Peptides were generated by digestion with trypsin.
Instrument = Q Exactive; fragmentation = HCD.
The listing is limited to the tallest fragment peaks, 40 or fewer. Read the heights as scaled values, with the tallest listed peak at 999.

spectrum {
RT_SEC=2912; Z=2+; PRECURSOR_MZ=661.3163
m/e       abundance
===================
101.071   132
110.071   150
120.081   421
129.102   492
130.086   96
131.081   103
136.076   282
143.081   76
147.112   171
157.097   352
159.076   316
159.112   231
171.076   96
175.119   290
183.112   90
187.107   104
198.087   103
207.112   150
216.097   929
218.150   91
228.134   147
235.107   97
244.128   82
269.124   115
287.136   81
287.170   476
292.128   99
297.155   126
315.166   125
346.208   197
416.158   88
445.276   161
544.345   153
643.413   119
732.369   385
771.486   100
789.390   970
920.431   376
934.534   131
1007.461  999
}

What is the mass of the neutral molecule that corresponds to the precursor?
1320.618 Da, i.e. (m/z − 1.00728) × 2.

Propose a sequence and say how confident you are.
TGGVSMGPSLMER
Reliability: 0.99

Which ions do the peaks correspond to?
129.10 (internal GV-CO); 131.08 (a2); 157.10 (internal GV); 159.08 (b2); 159.11 (internal VS-CO); 175.12 (y1); 187.11 (internal VS); 198.09 (b3-H2O); 216.10 (b3); 244.13 (internal GVS); 287.14 (y2-NH3); 287.17 (a4); 297.16 (b4-H2O); 315.17 (b4); 732.37 (y6); 789.39 (y7); 920.43 (y8); 1007.46 (y9)

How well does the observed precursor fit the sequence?
With a calculated m/z of 661.3156, the error comes to +1.1 ppm.